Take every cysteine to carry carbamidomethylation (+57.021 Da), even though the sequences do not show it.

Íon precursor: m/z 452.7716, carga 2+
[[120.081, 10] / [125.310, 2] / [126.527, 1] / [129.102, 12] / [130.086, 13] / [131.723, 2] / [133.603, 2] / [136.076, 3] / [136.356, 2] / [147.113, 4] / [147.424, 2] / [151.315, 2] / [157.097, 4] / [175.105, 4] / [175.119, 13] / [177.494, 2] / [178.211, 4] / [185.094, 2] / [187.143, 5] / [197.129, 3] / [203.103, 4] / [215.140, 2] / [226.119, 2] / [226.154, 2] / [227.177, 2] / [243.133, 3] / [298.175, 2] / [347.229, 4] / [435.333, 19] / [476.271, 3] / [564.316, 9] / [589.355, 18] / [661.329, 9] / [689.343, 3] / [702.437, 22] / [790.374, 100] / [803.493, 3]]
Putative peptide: TTILESIK (confidence 99%)
PTMs: none
Precursor error: +1.0 ppm
Backbone bonds with an ion: 6 of 7
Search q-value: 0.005
Protein match: ATPase family AAA domain-containing protein 3A homolog (LOC113495539, A0A7E5VP72)
Residues: 216-223
Residues whose order the peaks leave open: S6-I7
Peak annotations: 129.10 y1-H2O+ | 130.09 y1-NH3+ | 147.11 y1+ | 175.11 a2+ | 185.09 b2-H2O+ | 203.10 b2+ | 298.18 b3-H2O+ | 347.23 y3+ | 476.27 y4+ | 589.36 y5+ | 702.44 y6+ | 803.49 y7+

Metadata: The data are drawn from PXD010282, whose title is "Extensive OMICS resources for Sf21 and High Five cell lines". The study covers Spodoptera frugiperda and Trichoplusia ni. The sample: strain: High Five; material: cells; extract: tryptic peptides, high pH reversed-phase prefractionated; method: MaxQuant Andromeda peak list, HCD FTMS. The proteins underwent trypsin digestion. The software merged each recognised isotope cluster into one peak at charge 1.